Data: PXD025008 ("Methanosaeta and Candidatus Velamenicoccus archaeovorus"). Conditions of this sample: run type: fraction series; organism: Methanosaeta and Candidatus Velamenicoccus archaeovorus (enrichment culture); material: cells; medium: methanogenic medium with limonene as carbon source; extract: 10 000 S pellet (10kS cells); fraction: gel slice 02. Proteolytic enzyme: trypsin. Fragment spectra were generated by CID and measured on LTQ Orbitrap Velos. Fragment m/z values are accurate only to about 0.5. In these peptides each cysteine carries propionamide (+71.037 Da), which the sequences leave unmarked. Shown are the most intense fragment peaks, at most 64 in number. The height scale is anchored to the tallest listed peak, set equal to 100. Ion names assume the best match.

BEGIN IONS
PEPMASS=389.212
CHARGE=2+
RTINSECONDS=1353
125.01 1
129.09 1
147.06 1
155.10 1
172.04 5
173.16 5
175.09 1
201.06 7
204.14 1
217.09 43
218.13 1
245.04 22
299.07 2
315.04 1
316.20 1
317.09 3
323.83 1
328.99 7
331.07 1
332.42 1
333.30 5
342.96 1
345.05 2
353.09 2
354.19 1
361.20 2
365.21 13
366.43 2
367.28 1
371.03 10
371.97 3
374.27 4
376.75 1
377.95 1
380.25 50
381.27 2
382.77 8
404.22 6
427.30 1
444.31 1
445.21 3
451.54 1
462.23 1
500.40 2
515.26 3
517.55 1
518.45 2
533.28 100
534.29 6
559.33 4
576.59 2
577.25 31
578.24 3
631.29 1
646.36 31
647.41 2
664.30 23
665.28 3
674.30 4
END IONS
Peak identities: y3 +LGK = 317.09 | y4 +S = 404.22 | y5 +E = 533.28 | y6 +I = 646.36 | b2 +MI = 245.04 | b3 +E = 374.27 | y5-H2O = 515.26 | a2 = 217.09 | parent-H2O^2 = 380.25 | y5 iso1 = 534.29 | y6 iso1 = 647.41
Candidates:
  MIESLGK 99%
Modifications: none; Chemical formula: C33H60N8O11S; Calculated mass: 776.4102 Da; Share of listed intensity explained: 60%; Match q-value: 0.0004; Observed mass: 776.409 Da